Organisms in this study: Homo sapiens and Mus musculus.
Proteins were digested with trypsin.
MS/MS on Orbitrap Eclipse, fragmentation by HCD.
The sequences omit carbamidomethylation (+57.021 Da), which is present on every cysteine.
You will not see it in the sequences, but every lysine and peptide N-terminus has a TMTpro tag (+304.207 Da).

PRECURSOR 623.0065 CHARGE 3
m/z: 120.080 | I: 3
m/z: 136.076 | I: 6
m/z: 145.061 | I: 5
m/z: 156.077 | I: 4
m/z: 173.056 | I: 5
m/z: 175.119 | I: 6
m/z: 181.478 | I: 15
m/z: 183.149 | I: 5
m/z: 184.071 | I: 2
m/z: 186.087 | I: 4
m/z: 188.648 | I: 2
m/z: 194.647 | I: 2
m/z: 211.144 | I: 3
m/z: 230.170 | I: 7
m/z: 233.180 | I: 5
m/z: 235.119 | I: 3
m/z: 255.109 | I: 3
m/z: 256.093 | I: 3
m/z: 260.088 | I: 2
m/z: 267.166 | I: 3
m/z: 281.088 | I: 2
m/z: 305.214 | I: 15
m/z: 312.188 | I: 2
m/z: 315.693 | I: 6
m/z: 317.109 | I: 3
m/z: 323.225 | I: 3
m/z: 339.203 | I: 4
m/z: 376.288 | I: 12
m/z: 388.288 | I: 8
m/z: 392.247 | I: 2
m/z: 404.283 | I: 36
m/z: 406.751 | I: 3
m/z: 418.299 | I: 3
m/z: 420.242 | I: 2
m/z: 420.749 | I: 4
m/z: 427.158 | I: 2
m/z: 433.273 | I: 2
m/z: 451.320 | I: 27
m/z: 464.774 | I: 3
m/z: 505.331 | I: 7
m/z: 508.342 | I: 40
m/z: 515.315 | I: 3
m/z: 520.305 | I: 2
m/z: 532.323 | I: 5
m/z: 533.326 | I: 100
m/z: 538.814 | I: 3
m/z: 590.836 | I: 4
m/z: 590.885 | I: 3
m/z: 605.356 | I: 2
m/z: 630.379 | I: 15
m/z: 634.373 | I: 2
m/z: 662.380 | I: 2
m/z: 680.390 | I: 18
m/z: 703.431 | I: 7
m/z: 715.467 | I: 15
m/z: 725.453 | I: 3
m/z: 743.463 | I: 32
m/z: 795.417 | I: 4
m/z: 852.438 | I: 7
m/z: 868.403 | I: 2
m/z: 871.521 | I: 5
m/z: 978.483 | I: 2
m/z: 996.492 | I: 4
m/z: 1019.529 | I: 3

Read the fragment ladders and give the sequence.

Precursor m/z 623.0065 at 3+ works out to 1865.998 Da neutral mass.

y series, C-terminal residue first, counted from water plus a proton (19.018):
y1 451.320: +432.302 = K(+304.21)
y2 508.342: +57.022 = G
y4 680.390: +172.048 = a gap that could be D + G
y5 795.417: +115.027 = D
y6 852.438: +57.021 = G
y8 996.492: +144.054 = a gap that could be G + S
MH+ exceeds the last y ion by 870.51, corresponding to residues left unassigned

b ions, from the N-terminus, starting at a proton (1.007):
b1 404.283: +403.276 = V with the terminal +304.21
b2 533.326: +129.043 = E
b3 630.379: +97.053 = P
b4 743.463: +113.084 = L/I
b5 871.521: +128.058 = Q

These singly charged ions give only part of the sequence: VEPLQ[gap 144.054]GD[gap 172.048]GK. Each L may be isoleucine.

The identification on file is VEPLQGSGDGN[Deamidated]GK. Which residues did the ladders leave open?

GS accounts for the 144.054 gap (calc. 144.053).
GN[Deamidated] accounts for the 172.048 gap (calc. 172.048).
The whole peptide comes to 1865.998 Da, against 1865.998 measured.

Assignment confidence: very strong, 98%
What each peak is: 533.33 = b2, 508.34 = y2, 404.28 = b1, 743.46 = b4, 451.32 = y1, 680.39 = y4, 630.38 = b3, 305.21 = cleaved tag, 715.47 = a4, 376.29 = a1, 505.33 = a2, 852.44 = y6, 145.06 = GS internal, 173.06 = GD internal, 871.52 = b5, 183.15 = PL-CO internal, 795.42 = y5, 996.49 = y8, 339.20 = PLQ internal, 186.09 = QG internal, 725.45 = b4-H2O, 317.11 = GSGD internal, 211.14 = PL internal, 515.32 = b2-H2O, 978.48 = y8-H2O, 605.36 = y3-H2O, 260.09 = SGD internal, 662.38 = y4-H2O, 312.19 = y3++